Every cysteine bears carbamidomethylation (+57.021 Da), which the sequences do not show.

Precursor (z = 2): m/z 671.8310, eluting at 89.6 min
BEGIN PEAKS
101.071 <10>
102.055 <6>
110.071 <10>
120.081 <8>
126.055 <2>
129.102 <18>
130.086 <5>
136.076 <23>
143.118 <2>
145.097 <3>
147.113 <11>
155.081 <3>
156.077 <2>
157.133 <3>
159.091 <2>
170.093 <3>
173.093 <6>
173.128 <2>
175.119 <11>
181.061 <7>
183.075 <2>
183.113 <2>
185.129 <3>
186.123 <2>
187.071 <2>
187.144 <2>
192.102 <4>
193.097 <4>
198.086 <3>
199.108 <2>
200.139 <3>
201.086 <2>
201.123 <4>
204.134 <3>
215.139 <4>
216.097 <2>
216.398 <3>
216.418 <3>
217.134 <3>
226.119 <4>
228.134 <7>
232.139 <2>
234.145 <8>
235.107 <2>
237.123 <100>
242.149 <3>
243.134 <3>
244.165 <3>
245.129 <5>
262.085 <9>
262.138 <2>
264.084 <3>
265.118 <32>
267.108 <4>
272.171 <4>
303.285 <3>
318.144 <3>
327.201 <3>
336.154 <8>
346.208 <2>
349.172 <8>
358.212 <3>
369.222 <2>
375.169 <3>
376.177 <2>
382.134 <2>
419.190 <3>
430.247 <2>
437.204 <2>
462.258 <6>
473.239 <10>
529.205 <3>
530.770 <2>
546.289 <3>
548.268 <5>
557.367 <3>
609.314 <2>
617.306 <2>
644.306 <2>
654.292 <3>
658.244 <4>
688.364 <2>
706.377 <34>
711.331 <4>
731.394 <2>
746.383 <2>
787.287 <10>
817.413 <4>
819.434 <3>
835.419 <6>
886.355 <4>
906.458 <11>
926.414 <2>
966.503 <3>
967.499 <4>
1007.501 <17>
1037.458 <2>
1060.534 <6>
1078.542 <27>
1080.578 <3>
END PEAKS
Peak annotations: 147.113 y1, 234.145 y2, 349.172 y3, 462.258 y4, 706.377 y6, 835.419 y7, 906.458 y8, 1007.501 y9, 1078.542 y10, 265.118 b2, 336.154 b3, 437.204 b4, 129.102 y1-H2O, 130.086 y1-NH3, 688.364 y6-H2O, 817.413 y7-H2O, 1060.534 y10-H2O, 530.770 y10-H2O²⁺, 318.144 b3-H2O, 419.190 b4-H2O, 237.123 a2, 145.097 int AT-CO, 155.081 int AT-H2O, 173.093 int AT, 183.075 int AE-H2O, 201.086 int AE, 217.134 int PF-CO, 235.107 int YA, 245.129 int PF, 358.212 int PFI, 473.239 int PFID, 102.055 imm(E), 120.081 imm(F), 136.076 imm(Y)
What it could be:
1) TYATAEPFIDSK | 99%
Chemical formula: C61H91N13O21 | Calculated monoisotopic mass: 1341.6452 Da | Precursor mass error: +1.6 ppm | Bonds covered: 9 of 11 | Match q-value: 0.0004 | Protein: Synapsin-2 (SYN2, Q92777) | Residues: 300-311 | Observed mass: 1341.647 Da | Cleavage: one end was not made by the enzyme

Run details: The sample was obtained from Homo sapiens. Proteolysis was carried out with trypsin. Setup: Q Exactive HF, HCD.